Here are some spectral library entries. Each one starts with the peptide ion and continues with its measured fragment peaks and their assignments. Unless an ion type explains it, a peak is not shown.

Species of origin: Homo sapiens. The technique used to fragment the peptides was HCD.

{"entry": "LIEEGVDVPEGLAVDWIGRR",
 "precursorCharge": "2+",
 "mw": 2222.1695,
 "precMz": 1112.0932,
 "ms2": [[112.087, 2, "Imm-R-17"], [175.119, 12, "y1"], [199.180, 3, "a2"], [227.174, 3, "b2"], [259.092, 1, "internal EE"], [356.216, 1, "b3"], [401.165, 2, "internal EGVD"], [485.261, 1, "b4"], [513.294, 2, "internal WIGR"], [542.281, 2, "b5"], [571.824, 5, "y10(2+)"], [641.349, 2, "b6"], [670.382, 2, "y5-17"], [684.870, 11, "y12(2+)"], [687.404, 33, "y5"], [725.406, 3, "y13-18(2+)"], [725.894, 2, "y13-17(2+)"], [734.406, 100, "y13(2+)"], [756.376, 7, "b7"], [785.397, 1, "y6-17"], [791.925, 3, "y14(2+)"], [792.422, 3, "y14(2+) M+1"], [802.432, 2, "y6"], [855.441, 5, "b8"], [869.964, 14, "y16(2+)"], [934.485, 9, "y17(2+)"], [999.003, 2, "y18(2+)"], [1103.085, 7, "parent-18(2+)"], [1125.619, 2, "y10-17"], [1142.640, 4, "y10"], [1350.720, 1, "y12-18"], [1351.709, 12, "y12-17"], [1368.741, 6, "y12"], [1467.807, 4, "y13"], [1536.763, 3, "b15"], [2049.063, 2, "b19"]]}
Assignment confidence: high

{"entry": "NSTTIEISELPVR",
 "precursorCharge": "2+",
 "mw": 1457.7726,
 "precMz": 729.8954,
 "ms2": [[174.087, 9, "a2"], [175.119, 10, "y1"], [187.145, 4, "internal TI-28"], [197.128, 4, "internal PV"], [202.082, 21, "b2"], [215.139, 5, "internal TI"], [243.134, 6, "internal IE"], [285.119, 12, "b3-18"], [303.130, 4, "b3"], [344.180, 2, "internal TIE"], [354.214, 7, "y3-17"], [371.239, 27, "y3"], [386.166, 36, "b4-18"], [404.178, 4, "b4"], [484.323, 25, "y4"], [499.250, 10, "b5-18"], [613.362, 13, "y5"], [628.293, 5, "b6-18"], [646.303, 5, "b6"], [700.398, 66, "y6"], [813.481, 56, "y7"], [924.521, 9, "y8-18"], [942.525, 100, "y8"], [1055.609, 46, "y9"], [1156.655, 43, "y10"], [1257.704, 19, "y11"]]}
Assignment confidence: high

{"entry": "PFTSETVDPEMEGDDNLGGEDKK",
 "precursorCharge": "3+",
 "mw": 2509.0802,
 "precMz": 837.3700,
 "ms2": [[102.055, 20, "Imm-E"], [104.053, 17, "Imm-M"], [120.081, 18, "Imm-F"], [129.103, 10, "y1-18"], [217.134, 100, "a2"], [227.103, 42, "internal PE"], [245.129, 46, "b2"], [275.208, 16, "y2"], [346.175, 12, "b3"], [433.209, 11, "b4"], [562.249, 15, "b5"], [574.264, 12, "y11(2+)"], [576.300, 11, "y5"], [633.310, 41, "y6"], [663.297, 12, "b6"], [746.397, 12, "y7"], [817.351, 46, "y15(2+)"], [874.868, 12, "y16(2+)"], [877.399, 70, "b8"], [975.469, 14, "y9"], [1103.483, 12, "b10"], [1133.474, 17, "y21(2+)"], [1147.533, 70, "y11"], [1259.541, 48, "y12-17"], [1276.554, 38, "y12"], [1407.597, 18, "y13"], [1633.678, 42, "y15"]]}
Assignment confidence: high

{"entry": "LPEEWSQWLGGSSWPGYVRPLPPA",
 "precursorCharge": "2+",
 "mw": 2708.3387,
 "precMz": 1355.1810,
 "ms2": [[159.092, 4, "Imm-W"], [183.150, 4, "a2"], [187.108, 15, "y2"], [211.145, 6, "b2"], [227.103, 10, "internal PE"], [259.093, 3, "internal EE"], [284.161, 59, "y3"], [340.187, 7, "b3"], [356.146, 30, "internal PEE"], [402.178, 6, "internal WSQ"], [441.234, 4, "a4"], [469.230, 18, "b4"], [515.261, 4, "internal SQWL"], [542.225, 19, "internal PEEW"], [573.314, 3, "internal PGYVR"], [627.315, 17, "a5"], [629.261, 6, "internal PEEWS"], [650.399, 17, "y6"], [655.310, 13, "b5"], [724.328, 5, "b6-18"], [742.340, 9, "b6"], [749.468, 12, "y7"], [757.314, 10, "internal PEEWSQ"], [842.402, 4, "a7"], [852.391, 7, "b7-18"], [870.401, 15, "b7"], [912.526, 3, "y8"], [969.553, 9, "y9"], [1028.483, 9, "a8"], [1038.468, 4, "b8-18"], [1039.461, 6, "b8-17"], [1056.478, 22, "b8"], [1066.605, 100, "y10"], [1151.552, 3, "b9-18"], [1152.538, 3, "b9-17"], [1169.563, 15, "b9"], [1226.584, 3, "b10"], [1252.686, 15, "y11"], [1339.718, 13, "y12"], [1426.756, 10, "y13"], [1427.759, 10, "y13 M+1"], [1483.769, 20, "y14"], [1540.793, 65, "y15"], [1625.734, 4, "b14-18"], [1643.751, 4, "b14"], [1653.877, 32, "y16"], [1839.960, 16, "y17"], [1968.027, 5, "y18"], [2055.062, 7, "y19"]]}
Assignment confidence: high